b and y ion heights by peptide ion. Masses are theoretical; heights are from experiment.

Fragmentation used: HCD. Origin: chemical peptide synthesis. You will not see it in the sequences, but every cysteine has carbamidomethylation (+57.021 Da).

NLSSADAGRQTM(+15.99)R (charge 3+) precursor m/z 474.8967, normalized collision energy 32
pk 175.1190 60 = y1
pk 228.1343 149 = b2
pk 315.1663 15 = b3
pk 382.6952 15 = y6++
pk 418.2138 253 = y7++
pk 475.7273 104 = y8++
pk 511.2458 89 = y9++
pk 551.2678 30 = b11++
pk 554.7618 239 = y10++
pk 598.2778 999 = y11++
pk 654.8199 60 = y12++

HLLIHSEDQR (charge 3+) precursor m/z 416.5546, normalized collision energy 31
pk 175.1190 110 = y1
pk 251.1503 430 = b2
pk 303.1775 999 = y2
pk 307.6923 170 = b5++
pk 351.2083 70 = b6++
pk 364.2343 360 = b3
pk 386.1726 300 = y6++
pk 415.7296 30 = b7++
pk 418.2045 110 = y3
pk 442.7147 70 = y7++
pk 473.2431 120 = b8++
pk 477.3184 410 = b4
pk 499.2567 50 = y8++
pk 547.2471 140 = y4
pk 555.7988 70 = y9++
pk 614.3773 20 = b5
pk 634.2791 699 = y5
pk 771.3380 160 = y6
pk 884.4221 40 = y7

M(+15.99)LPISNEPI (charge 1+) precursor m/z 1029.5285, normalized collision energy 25
pk 229.1547 160 = y2
pk 261.1267 140 = b2
pk 358.1795 60 = b3
pk 471.2636 260 = b4
pk 558.2956 100 = b5
pk 559.2722 60 = y5
pk 672.3385 90 = b6
pk 769.4091 819 = y7
pk 801.3811 999 = b7
pk 898.4339 20 = b8

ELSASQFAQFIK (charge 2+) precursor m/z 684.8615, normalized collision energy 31
pk 147.1128 310 = y1
pk 243.1339 320 = b2
pk 260.1969 170 = y2
pk 330.1660 100 = b3
pk 401.2031 30 = b4
pk 407.2653 330 = y3
pk 441.2476 10 = y7++
pk 484.7636 10 = y8++
pk 535.3239 230 = y4
pk 606.3610 480 = y5
pk 753.4294 789 = y6
pk 763.3621 30 = b7
pk 881.4880 360 = y7
pk 962.4578 40 = b9
pk 968.5200 999 = y8
pk 1039.5571 400 = y9
pk 1126.5891 959 = y10

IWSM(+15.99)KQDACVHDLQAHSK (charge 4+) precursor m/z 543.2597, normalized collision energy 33
pk 147.1128 534 = y1
pk 234.1448 340 = y2
pk 300.1707 238 = b2
pk 371.2037 136 = y3
pk 442.2408 182 = y4
pk 468.2383 352 = y8++
pk 517.7725 159 = y9++
pk 546.2668 216 = y14+++
pk 595.2786 159 = y15+++
pk 597.7878 91 = y10++
pk 618.2810 170 = b10++
pk 624.2893 999 = y16+++
pk 633.3064 363 = y11++
pk 675.3086 91 = b17+++
pk 683.3835 227 = y6
pk 686.3158 772 = y17+++
pk 690.8199 340 = y12++
pk 744.3239 148 = b12++
pk 754.8492 386 = y13++
pk 798.4105 431 = y7
pk 818.8967 352 = y14++
pk 935.4694 363 = y8
pk 935.9304 79 = y16++

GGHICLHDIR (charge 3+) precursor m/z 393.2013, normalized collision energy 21
pk 115.0502 55 = b2
pk 175.1190 83 = y1
pk 252.1091 444 = b3
pk 270.6481 277 = y4++
pk 288.2030 916 = y2
pk 327.1901 55 = y5++
pk 365.1932 83 = b4
pk 388.1870 305 = b7++
pk 403.2299 610 = y3
pk 407.2054 388 = y6++
pk 445.7005 638 = b8++
pk 463.7475 999 = y7++
pk 525.2238 166 = b5
pk 532.2769 194 = y8++
pk 540.2889 305 = y4
pk 560.7877 28 = y9++
pk 638.3079 111 = b6
pk 653.3729 139 = y5
pk 813.4036 55 = y6

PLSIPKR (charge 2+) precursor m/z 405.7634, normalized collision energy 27
pk 175.1190 110 = y1
pk 211.1441 190 = b2
pk 298.1761 100 = b3
pk 357.2371 40 = y6++
pk 400.2667 240 = y3
pk 411.2602 20 = b4
pk 513.3508 80 = y4
pk 600.3828 999 = y5
pk 713.4669 330 = y6

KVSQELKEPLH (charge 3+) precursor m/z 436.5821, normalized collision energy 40
pk 156.0768 999 = y1
pk 228.1707 20 = b2
pk 269.1608 100 = y2
pk 312.1792 20 = y5++
pk 315.2027 20 = b3
pk 366.2136 310 = y3
pk 443.2613 10 = b4
pk 495.2562 40 = y4
pk 540.7878 30 = y9++
pk 572.3038 20 = b5
pk 623.3511 50 = y5
pk 685.3879 10 = b6
pk 736.4352 30 = y6
pk 865.4778 20 = y7